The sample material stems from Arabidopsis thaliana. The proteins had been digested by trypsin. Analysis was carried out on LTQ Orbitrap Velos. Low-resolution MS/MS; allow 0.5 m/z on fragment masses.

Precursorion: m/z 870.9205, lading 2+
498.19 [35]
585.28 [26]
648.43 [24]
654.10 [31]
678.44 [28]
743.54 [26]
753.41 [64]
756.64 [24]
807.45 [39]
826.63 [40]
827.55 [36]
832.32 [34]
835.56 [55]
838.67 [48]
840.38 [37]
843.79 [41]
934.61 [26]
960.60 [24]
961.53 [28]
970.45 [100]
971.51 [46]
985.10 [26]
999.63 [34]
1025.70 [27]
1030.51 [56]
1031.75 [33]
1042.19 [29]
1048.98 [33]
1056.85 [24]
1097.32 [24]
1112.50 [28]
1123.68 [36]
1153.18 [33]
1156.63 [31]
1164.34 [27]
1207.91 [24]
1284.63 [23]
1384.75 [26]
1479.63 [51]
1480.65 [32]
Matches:
1) (+42.01)-DVQEASVYEGYTLPK	0.25
2) anything else	0.75
Assignments: y6 (678.44) | y7 (807.45) | y8 (970.45) | y10 (1156.63) | b5 (585.28) | b8 (934.61) | b12 (1384.75) | b7-H2O (753.41) | b13-H2O (1479.63) | y8 isotope (971.51) | b13-H2O isotope (1480.65)